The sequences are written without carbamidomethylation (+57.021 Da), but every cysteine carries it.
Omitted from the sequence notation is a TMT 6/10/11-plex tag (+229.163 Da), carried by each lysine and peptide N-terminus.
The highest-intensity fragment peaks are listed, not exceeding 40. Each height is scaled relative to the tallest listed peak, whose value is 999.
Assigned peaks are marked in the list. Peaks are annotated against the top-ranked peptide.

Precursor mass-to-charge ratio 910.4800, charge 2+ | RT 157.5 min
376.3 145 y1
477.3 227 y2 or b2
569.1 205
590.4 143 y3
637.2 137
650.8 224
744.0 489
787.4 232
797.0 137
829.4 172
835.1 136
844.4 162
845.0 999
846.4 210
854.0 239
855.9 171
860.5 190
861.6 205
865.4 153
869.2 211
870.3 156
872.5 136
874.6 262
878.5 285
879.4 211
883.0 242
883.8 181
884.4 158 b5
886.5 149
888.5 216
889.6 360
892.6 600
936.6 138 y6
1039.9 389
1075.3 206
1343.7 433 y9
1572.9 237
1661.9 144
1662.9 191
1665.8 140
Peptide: SCPYFCSVLTK
Posterior probability: 0.40
Other possibilities: none of these (confidence 0.60)

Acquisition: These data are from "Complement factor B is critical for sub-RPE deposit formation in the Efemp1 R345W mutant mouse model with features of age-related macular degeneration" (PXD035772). The sample was taken from Mus musculus. enzyme=trypsin. Instrument: Orbitrap Fusion Lumos (fragmentation by CID). Fragments were measured at unit resolution, so match them within 0.5 m/z.